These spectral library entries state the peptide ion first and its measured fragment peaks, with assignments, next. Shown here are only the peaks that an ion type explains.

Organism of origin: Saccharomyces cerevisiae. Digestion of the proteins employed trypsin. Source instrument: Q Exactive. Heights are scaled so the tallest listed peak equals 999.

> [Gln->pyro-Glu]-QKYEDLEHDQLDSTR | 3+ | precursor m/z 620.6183
'240.133': 999 <b2>
'834.392': 916 <y7>
'363.198': 654 <y3>
'486.229': 638 <y8++>
'719.367': 620 <y6>
'971.452': 543 <y8>
'478.225': 507 <y4>
'136.075': 486 <imm(Y)>
'591.308': 466 <y5>
'810.858': 409 <y13++>
'403.197': 385 <b3>
'222.123': 370 <b2-H2O>
'385.186': 335 <b3-H2O>
'175.118': 334 <y1>
'729.327': 329 <y12++>
'607.289': 312 <y10++>
'664.805': 300 <y11++>
'408.139': 232 <internal YED>
'1100.486': 182 <y9>
'532.239': 177 <b4>
'571.241': 154 <b9++>
'702.339': 153 <y6-NH3>
'253.092': 140 <internal HD>
'375.199': 138 <a3>
'647.264': 136 <b5>
'550.749': 131 <y9++>
'201.122': 126 <internal DL-CO>
'223.107': 126 <b2-NH3>
'265.117': 125 <internal YE-CO>
'293.112': 124 <internal YE>
'720.819': 114 <y12-NH3++>
'817.371': 62 <y7-NH3>
'276.165': 62 <y2>
'358.159': 52 <internal EDL>
'792.849': 51 <b13++>
'495.217': 49 <internal DLEH>
'267.107': 49 <internal EH>
'158.092': 48 <y1-NH3>
'541.745': 47 <y9-H2O++>
'521.223': 46 <internal YEDL>
'514.230': 44 <b4-H2O>
'229.118': 44 <internal DL>
Confidence: very high, 99%